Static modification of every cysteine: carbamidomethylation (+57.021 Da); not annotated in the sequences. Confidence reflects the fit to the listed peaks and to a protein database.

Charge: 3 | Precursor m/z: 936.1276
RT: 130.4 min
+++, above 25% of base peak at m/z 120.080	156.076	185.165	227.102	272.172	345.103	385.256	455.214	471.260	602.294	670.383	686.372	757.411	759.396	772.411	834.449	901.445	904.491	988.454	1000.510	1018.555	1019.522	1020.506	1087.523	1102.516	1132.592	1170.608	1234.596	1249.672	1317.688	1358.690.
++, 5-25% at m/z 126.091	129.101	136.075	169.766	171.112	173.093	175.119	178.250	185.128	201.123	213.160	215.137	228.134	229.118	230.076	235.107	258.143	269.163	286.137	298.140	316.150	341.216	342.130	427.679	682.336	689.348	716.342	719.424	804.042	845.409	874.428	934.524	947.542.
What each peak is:
| m/z | ion |
|---|---|
| 175.119 | y1 |
| 272.172 | y2 |
| 385.256 | y3 |
| 670.383 | y6 |
| 757.411 | y7 |
| 904.491 | y8 |
| 1019.522 | y9 |
| 1132.592 | y10 |
| 1358.690 | y12 |
| 201.123 | b2 |
| 316.150 | b3 |
| 1087.523 | y19-H2O++ |
| 298.140 | b3-H2O |
| 258.143 | internal-SGL |
| 286.137 | internal-GLD |
| 342.130 | internal-DEP |
| 455.214 | internal-PEID |
| 120.080 | immonium F |
ID: VTDVISFALEEDEPEIDFSGLDIPR
Estimated probability: 90%
Also possible: none
Elemental formula: C125H192N28O45 | Bonds covered: 11 of 24 | Source protein: Endoribonuclease YbeY (ybeY, P67136) | Residues: 63-87 | Taxon: Staphylococcus aureus

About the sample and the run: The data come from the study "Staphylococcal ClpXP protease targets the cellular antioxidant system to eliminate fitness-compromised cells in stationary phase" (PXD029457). Organism(s): Staphylococcus aureus. Digested with trypsin. What were the spectra measured on? Orbitrap Fusion Lumos.